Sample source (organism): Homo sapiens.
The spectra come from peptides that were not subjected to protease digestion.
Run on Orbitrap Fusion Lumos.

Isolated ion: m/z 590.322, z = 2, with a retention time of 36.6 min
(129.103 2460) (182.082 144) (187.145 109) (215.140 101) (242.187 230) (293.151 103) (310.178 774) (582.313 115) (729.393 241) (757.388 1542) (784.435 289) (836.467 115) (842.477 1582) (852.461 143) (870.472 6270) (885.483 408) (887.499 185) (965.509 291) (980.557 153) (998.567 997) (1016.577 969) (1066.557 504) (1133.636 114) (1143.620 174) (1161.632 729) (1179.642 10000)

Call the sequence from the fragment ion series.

Precursor neutral mass is 1178.629 Da (m/z 590.322, charge state 2+).

y ions read from the C-terminal end; the starting point is water plus a proton (19.018):
y1 182.082: +163.064 = Y
y2 310.178: +128.096 = K
y(n) 836.467: +526.289 = a stretch that the mass alone does not identify
y(n) 965.509: +129.042 = E
y(n) 1066.557: +101.048 = T
The gap from the last y ion to the whole peptide (MH+) is 113.08, which corresponds to L/I

b ions read from the N-terminal end; the starting point is a proton (1.007):
b2 215.140: +214.133 = a gap that could be L/I + T
b(n) 757.388: +542.248 = a stretch that the mass alone does not identify
b(n) 870.472: +113.084 = L/I
b(n) 998.567: +128.095 = K
Going from the last b ion to the whole peptide (MH+ minus water): 163.06 = Y

From b 757.388, y 836.467 and the neutral mass: 413.21 = a stretch that the mass alone does not identify

That gives LTE[413.21 Da]LKY; these steps do not settle the rest. Leu and Ile weigh the same, so both are written L.

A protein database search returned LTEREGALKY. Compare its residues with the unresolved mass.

REGA weighs 413.202, for the gap of 413.21.
Whole peptide: calculated 1178.630 Da, measured 1178.629.

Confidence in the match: 99%
Fragment assignments:
  182.082 y1
  187.145 a2
  215.140 b2
  293.151 y2-NH3
  310.178 y2
  729.393 a7
  757.388 b7
  836.467 y7
  842.477 a8
  852.461 b8-H2O
  870.472 b8
  965.509 y8
  980.557 b9-H2O
  998.567 b9
  1066.557 y9
  1179.642 precursor